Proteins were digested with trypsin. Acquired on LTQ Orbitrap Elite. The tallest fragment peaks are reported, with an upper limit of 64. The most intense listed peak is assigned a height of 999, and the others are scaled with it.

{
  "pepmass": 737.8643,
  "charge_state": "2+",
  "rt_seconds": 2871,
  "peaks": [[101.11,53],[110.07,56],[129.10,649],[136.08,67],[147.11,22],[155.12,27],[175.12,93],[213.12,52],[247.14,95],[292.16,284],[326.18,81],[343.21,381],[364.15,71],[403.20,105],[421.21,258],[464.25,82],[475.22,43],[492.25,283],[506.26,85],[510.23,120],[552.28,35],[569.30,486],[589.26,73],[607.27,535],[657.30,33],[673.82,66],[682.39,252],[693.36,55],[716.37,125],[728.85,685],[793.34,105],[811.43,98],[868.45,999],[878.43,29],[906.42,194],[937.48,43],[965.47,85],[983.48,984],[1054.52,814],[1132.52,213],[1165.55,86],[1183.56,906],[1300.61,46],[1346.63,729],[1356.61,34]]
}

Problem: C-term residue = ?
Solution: The residue is arginine (R).

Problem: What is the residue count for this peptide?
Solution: Length: 13 residues.

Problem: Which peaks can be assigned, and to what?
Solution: {"175.12": "y1 +R", "343.21": "y3 +PA", "569.30": "y5 +PE", "682.39": "y6 +L", "811.43": "y7 +E", "868.45": "y8 +G", "983.48": "y9 +N(deam)", "1054.52": "y10 +A", "1183.56": "y11 +E", "1346.63": "y12 +Y", "673.82": "y12²⁺", "421.21": "b3 +KYE", "492.25": "b4 +A", "607.27": "b5 +N(deam)", "793.34": "b7 +GE", "906.42": "b8 +L", "1132.52": "b10 +PE", "1300.61": "b12 +PA", "326.18": "y3-NH3", "552.28": "y5-NH3", "965.47": "y9-H2O", "1165.55": "y11-H2O", "403.20": "b3-H2O", "475.22": "b4-NH3", "589.26": "b5-H2O", "101.11": "a1", "464.25": "a4", "878.43": "a8", "728.85": "precursor-H2O²⁺", "364.15": "internal-YEA", "136.08": "imm Y"}

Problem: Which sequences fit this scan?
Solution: KYEAN(deam)GELPEPAR (almost certain, 99%)

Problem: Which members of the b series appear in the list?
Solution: b3, b4, b5, b7, b8, b10 and b12.